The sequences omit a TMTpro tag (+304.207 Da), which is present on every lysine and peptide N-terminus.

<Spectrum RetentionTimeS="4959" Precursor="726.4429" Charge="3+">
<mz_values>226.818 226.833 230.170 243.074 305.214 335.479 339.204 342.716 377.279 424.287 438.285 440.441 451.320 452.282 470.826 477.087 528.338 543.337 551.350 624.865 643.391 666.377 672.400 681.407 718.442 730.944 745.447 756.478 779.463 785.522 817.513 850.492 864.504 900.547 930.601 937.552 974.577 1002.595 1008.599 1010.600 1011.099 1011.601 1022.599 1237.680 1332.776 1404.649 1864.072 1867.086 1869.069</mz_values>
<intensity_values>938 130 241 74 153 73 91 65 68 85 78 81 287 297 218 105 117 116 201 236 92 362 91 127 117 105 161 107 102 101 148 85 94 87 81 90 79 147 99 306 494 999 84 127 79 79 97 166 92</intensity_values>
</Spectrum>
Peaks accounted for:
  451.320 y1+
  470.826 y3++
  528.338 y4++
  643.391 y6++
  756.478 y8++
  452.282 b1+
  551.350 b2+
  666.377 b3+
  779.463 b4+
  1237.680 b8+
  424.287 a1+
  305.214 intact tag
Shortlist:
  FVN[Deamidated]ILMVDGKK: 99%
Calculated monoisotopic mass: 2176.3111 Da
Share of listed intensity explained: 25%
Bond coverage: 8 of 10
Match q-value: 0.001
Precursor neutral mass: 2176.307 Da
Order taken from the database: M6-V7, G9-K10

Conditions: Enzyme: trypsin. Instrument: Orbitrap Fusion Lumos.